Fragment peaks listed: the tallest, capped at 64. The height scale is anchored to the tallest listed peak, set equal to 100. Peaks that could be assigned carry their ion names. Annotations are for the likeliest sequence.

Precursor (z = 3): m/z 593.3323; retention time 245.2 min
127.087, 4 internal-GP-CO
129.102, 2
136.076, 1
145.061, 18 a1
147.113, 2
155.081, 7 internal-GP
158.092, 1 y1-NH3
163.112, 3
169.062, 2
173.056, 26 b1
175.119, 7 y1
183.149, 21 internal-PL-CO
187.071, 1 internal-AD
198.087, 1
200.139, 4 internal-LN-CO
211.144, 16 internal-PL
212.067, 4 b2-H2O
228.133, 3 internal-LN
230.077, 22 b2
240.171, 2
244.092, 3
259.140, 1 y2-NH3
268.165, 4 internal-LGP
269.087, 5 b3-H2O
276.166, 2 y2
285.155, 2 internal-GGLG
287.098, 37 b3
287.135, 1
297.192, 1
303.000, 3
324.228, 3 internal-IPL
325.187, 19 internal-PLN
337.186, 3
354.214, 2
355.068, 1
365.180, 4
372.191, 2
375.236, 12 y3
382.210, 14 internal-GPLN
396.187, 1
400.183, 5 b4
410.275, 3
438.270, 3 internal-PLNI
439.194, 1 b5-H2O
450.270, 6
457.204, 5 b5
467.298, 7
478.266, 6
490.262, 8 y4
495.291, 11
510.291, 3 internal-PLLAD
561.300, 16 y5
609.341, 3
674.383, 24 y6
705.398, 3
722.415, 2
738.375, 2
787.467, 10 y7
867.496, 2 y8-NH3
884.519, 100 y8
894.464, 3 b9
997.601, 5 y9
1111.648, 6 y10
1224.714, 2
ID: [Carbamyl]-EGGLGPLNIPLLADVTR - almost certain, 99%
PTMs: carbamylation on the N-terminus
Calculated mass: 1776.9734 Da
Taxon: Homo sapiens
Order not shown by the fragments: P6-L7

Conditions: This one is from Homo sapiens. Sample details: material: cell line; strain: OVSAHO. Digested with trypsin. Tandem mass spectra were obtained by HCD.